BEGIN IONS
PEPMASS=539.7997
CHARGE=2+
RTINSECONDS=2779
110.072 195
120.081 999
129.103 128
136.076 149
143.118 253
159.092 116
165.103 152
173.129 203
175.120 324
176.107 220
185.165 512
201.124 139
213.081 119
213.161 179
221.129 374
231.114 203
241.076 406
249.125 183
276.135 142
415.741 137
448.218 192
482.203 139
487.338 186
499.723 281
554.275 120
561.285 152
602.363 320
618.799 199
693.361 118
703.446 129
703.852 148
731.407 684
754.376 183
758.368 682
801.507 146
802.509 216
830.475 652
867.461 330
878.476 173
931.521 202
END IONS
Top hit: FTVEDAIKR - 0.99
Explained intensity: 51%; Backbone bonds with an ion: 6 of 8; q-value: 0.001; Organism: Saccharomyces cerevisiae; Observed mass: 1077.585 Da; Cleavage: one end was not made by the enzyme
Fragment ions: {"120.081": "immonium F", "173.129": "internal TV-CO", "175.120": "y1", "201.124": "internal TV", "221.129": "a2", "231.114": "b2-H2O", "249.125": "b2", "415.741": "y7^2+", "487.338": "y4", "602.363": "y5", "731.407": "y6", "758.368": "b7-H2O", "830.475": "y7", "931.521": "y8"}

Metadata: This sample is of Saccharomyces cerevisiae origin. Percoll-gradient purified mitochondria from YPGlyA-grown cells, guanidine lysis, acetone precipitation, tryptic digestion; Evosep One with Orbitrap Exploris 480, DDA positive mode; searches include phosphoadenosine (HKSTY) and phosphorylation variable modifications. The proteins were cleaved with trypsin. Peptide fragmentation: HCD.